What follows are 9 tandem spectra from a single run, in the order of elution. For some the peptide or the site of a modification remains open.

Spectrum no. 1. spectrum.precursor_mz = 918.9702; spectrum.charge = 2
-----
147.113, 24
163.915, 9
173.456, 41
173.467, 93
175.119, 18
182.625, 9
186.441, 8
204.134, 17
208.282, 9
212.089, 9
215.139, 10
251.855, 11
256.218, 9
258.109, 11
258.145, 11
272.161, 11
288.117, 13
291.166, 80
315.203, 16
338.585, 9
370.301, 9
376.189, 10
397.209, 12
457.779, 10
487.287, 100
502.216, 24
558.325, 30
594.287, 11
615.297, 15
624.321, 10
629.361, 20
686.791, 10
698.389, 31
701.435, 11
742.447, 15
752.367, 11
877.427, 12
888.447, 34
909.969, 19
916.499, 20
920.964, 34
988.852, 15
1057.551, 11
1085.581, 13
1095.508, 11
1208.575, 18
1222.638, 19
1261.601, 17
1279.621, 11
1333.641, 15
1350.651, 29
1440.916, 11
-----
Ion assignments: 147.11 = y1, 204.13 = y2, 258.15 = internal KE, 291.17 = y3, 487.29 = y5, 502.22 = b4, 558.33 = y6, 615.30 = b5, 629.36 = y7, 742.45 = y8, 909.97 = p-H2O^2, 1085.58 = y11, 1208.58 = b10, 1222.64 = y12, 1261.60 = b11-H2O, 1279.62 = b11, 1350.65 = b12
Best hit: EDKELHDEVIAAPVSGK (very strong)

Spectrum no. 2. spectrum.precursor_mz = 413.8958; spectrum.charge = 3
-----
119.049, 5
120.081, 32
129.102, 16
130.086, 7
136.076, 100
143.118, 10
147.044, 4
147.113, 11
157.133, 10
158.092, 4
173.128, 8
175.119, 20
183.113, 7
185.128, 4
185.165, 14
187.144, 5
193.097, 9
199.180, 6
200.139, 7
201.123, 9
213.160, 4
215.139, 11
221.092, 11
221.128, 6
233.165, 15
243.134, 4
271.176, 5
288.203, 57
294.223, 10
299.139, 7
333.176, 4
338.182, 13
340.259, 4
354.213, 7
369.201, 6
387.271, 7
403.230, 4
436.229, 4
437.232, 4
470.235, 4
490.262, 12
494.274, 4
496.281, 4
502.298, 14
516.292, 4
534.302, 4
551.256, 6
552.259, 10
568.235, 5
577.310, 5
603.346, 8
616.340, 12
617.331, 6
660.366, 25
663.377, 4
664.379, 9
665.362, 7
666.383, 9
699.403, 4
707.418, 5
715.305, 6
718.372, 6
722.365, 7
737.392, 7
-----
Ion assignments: 120.08 = F immonium, 129.10 = y1-H2O, 130.09 = y1-NH3, 147.11 = y1, 233.17 = a2, 333.18 = y3, 369.20 = y7^2, 470.24 = y4, 490.26 = y9^2, 737.39 = y7
Best hit: FIIEPAVHGEK (strong)

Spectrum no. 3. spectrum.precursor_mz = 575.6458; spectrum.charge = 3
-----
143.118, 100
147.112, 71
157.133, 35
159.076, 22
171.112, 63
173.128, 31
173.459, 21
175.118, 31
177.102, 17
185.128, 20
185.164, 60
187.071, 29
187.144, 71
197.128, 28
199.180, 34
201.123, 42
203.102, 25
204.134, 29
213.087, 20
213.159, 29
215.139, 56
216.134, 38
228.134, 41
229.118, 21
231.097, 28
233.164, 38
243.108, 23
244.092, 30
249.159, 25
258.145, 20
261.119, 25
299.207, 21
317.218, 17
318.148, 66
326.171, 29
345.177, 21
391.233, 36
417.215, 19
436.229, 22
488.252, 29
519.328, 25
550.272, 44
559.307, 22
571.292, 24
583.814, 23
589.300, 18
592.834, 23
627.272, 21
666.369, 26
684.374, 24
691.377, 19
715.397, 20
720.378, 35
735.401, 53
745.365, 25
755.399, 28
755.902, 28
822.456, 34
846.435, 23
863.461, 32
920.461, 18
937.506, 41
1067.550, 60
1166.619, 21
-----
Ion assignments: 147.11 = y1, 216.13 = b2, 345.18 = b3, 391.23 = y3, 488.25 = internal DKPF, 519.33 = y4, 559.31 = b5, 583.81 = y10^2, 715.40 = b7, 735.40 = y6, 755.40 = y13^2, 755.90 = y13^2 isotope, 846.44 = y7-NH3, 863.46 = y7, 1067.55 = y9, 1166.62 = y10
Best hit: SKETIVGFQTDKPFK (very strong)

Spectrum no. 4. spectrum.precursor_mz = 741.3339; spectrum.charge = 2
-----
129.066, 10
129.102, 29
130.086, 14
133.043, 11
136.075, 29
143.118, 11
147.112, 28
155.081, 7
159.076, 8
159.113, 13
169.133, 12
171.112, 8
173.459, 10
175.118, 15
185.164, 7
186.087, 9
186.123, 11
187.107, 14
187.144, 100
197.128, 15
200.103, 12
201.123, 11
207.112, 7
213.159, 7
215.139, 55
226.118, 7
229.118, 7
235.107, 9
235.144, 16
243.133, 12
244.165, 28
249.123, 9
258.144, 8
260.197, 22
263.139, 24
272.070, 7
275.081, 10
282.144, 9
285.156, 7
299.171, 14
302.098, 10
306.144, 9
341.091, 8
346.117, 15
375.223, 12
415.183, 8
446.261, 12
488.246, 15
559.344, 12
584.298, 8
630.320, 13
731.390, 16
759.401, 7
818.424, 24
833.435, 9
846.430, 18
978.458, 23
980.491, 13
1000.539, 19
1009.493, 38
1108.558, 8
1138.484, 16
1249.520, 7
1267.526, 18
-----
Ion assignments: 129.10 = y1-H2O, 130.09 = y1-NH3, 133.04 = C(cam) immonium, 147.11 = y1, 187.14 = a2, 197.13 = b2-H2O, 215.14 = b2, 260.20 = y2, 375.22 = y3, 415.18 = internal DLAD, 446.26 = y4, 559.34 = y5, 731.39 = y7, 818.42 = y8, 978.46 = y9, 1138.48 = y10, 1249.52 = y11-H2O, 1267.53 = y11
Best hit: TLEC[+57.0215]C[+57.0215]SGDLADLK (weak); alternatively TIEC[+57.0215]C[+57.0215]SGDLADLK (weak)
Mass alone cannot separate the I and L versions.

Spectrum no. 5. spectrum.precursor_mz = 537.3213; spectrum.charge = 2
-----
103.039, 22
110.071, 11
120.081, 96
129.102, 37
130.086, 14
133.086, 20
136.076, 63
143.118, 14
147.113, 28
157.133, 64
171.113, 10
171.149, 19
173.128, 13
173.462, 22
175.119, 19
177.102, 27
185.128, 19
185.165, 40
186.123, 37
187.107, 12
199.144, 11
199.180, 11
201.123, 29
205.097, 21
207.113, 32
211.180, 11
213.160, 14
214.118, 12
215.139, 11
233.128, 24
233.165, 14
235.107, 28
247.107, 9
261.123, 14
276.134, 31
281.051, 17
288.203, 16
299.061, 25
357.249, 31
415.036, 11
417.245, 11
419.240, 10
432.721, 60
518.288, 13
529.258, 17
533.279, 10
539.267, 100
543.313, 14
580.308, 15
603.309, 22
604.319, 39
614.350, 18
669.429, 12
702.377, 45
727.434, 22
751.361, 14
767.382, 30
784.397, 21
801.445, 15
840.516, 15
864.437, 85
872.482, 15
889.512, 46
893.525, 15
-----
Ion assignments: 129.10 = y1-H2O, 130.09 = y1-NH3, 136.08 = Y immonium, 147.11 = y1, 157.13 = a2, 185.13 = b2, 357.25 = y3, 669.43 = y6, 872.48 = y8-NH3, 889.51 = y8
Best hit: ALGYVNVPIK (strong)

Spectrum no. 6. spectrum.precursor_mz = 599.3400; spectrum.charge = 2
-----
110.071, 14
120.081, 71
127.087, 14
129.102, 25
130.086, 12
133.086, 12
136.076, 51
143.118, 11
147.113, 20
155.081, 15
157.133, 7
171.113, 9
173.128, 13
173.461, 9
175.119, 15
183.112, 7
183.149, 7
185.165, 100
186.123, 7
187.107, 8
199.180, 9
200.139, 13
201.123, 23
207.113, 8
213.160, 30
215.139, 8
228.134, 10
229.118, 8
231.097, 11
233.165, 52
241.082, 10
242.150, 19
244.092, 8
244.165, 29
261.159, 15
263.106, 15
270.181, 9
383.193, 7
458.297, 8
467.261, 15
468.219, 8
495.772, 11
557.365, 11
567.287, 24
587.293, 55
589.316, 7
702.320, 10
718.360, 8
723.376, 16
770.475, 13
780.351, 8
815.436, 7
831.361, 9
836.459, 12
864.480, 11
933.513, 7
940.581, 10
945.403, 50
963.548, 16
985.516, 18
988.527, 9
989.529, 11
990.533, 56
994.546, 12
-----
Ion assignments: 129.10 = y1-H2O, 130.09 = y1-NH3, 147.11 = y1, 185.17 = a2, 213.16 = b2, 270.18 = b3, 589.32 = y5, 718.36 = y6, 985.52 = y9
Best hit: LVGPIEDVVEK (very strong)

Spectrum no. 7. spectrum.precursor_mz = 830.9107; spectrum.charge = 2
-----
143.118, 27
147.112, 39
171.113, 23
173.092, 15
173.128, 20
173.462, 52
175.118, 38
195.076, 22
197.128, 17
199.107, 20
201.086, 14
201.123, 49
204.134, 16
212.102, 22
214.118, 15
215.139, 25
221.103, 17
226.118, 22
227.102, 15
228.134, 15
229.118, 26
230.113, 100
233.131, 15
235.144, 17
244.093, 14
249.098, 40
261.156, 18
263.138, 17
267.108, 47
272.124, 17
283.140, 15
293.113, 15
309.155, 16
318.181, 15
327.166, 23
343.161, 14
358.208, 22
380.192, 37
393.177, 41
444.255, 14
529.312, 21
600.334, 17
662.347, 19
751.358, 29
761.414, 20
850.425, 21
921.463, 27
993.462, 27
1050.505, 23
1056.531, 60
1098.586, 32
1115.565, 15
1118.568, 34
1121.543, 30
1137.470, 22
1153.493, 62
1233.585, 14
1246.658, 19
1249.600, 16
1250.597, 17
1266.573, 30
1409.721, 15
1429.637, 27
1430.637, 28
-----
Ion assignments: 175.12 = y1, 214.12 = b2, 751.36 = y6, 850.43 = y7, 921.46 = y8, 1050.51 = y9, 1121.54 = y10, 1249.60 = y11, 1250.60 = y11 isotope
Best hit: VNPTQAEAVTMAC[+57.0215]LR (strong)

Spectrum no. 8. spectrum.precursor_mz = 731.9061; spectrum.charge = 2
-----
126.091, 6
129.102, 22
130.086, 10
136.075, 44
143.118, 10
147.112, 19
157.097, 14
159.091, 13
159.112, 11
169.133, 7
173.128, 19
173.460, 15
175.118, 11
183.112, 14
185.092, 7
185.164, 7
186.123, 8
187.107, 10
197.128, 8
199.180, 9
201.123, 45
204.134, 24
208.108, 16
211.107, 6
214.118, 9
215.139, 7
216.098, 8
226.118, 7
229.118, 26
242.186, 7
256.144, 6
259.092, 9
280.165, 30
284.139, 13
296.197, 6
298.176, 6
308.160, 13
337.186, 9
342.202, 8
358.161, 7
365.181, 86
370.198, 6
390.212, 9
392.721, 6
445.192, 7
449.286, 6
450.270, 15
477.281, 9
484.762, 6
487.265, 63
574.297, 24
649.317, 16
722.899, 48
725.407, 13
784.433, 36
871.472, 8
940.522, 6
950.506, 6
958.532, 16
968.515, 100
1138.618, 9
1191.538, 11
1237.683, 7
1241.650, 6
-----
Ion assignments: 129.10 = y1-H2O, 130.09 = y1-NH3, 147.11 = y1, 157.10 = internal VG, 159.09 = W immonium, 169.13 = internal PV-CO, 173.13 = internal LS-CO, 183.11 = internal LS-H2O, 185.09 = internal PS, 186.12 = y2-H2O, 187.11 = y2-NH3, 197.13 = internal PV, 201.12 = internal LS, 204.13 = y2, 208.11 = b2-H2O, 226.12 = b2, 256.14 = internal PW-CO, 280.17 = internal LPS-H2O, 284.14 = internal PW, 298.18 = internal LPS, 308.16 = b3-NH3, 365.18 = b4-NH3, 390.21 = y3, 392.72 = y7^2, 477.28 = b5-H2O, 484.76 = y9^2, 487.27 = y4, 574.30 = y5, 722.90 = p-H2O^2, 784.43 = y7, 871.47 = y8, 950.51 = y9-H2O, 958.53 = b10-H2O, 968.52 = y9, 1138.62 = y11, 1237.68 = y12
Best hit: QPVGLPSPLSPWGK (very strong)

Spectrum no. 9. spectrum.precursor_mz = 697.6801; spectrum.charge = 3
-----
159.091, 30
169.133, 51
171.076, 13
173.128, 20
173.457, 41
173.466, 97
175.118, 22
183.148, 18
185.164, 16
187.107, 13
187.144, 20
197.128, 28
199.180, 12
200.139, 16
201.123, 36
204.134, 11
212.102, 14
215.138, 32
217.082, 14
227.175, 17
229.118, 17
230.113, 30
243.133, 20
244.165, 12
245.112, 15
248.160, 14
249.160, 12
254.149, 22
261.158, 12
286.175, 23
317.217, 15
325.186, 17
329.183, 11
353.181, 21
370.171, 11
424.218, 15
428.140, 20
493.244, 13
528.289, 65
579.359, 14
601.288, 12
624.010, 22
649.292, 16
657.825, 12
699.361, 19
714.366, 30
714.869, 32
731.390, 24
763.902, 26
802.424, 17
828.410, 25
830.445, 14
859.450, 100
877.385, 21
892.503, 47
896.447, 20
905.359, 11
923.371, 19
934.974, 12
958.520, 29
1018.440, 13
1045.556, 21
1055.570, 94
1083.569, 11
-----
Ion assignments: 187.11 = y2-NH3, 204.13 = y2, 212.10 = b2-H2O, 230.11 = b2, 254.15 = internal PVG, 317.22 = y3, 325.19 = internal PVGA, 370.17 = b4-H2O, 528.29 = y11^2, 714.37 = y7-NH3, 731.39 = y7, 802.42 = y8, 859.45 = y9, 905.36 = b9-H2O, 923.37 = b9, 958.52 = y10, 1018.44 = b10-H2O, 1055.57 = y11
Best hit: TQSAFSEDGLPVGAGLEDLGK (strong)

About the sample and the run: Protein digestion was performed with trypsin. Instrument used: Orbitrap Fusion. Fragmentation used: HCD.